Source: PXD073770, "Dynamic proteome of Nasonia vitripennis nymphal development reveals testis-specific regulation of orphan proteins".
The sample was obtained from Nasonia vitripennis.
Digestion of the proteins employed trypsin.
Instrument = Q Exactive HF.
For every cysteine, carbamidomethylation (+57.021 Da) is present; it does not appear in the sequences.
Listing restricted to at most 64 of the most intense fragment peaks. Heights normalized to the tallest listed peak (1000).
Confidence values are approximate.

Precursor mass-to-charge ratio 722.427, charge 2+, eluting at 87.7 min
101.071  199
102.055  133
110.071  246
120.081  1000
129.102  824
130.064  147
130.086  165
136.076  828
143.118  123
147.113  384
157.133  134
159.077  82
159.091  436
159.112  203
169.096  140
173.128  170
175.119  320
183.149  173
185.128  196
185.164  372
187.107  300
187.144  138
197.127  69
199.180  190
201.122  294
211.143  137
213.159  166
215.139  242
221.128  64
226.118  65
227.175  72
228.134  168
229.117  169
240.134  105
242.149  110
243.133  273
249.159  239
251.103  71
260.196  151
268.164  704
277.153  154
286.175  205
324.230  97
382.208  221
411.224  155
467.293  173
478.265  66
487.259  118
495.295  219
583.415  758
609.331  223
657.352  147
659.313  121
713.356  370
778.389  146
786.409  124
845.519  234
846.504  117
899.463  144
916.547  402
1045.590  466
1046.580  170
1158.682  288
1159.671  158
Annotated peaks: 147.113 is y1, 260.196 is y2, 583.415 is y5, 845.519 is y7, 916.547 is y8, 1045.590 is y9, 1158.682 is y10, 187.107 is b2, 286.175 is b3, 129.102 is y1-H2O, 130.086 is y1-NH3, 169.096 is b2-H2O, 268.164 is b3-H2O, 159.112 is a2, 324.230 is int PLL, 102.055 is imm E, 120.081 is imm F
Best match: VSVLEAFDPLLIK, 99%
Formula: C69H114N14O19 | Monoisotopic mass: 1442.8385 Da | Backbone bonds with an ion: 8 of 12 | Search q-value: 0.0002 | Order taken from the database: V1-S2, F7-D8, P9-L11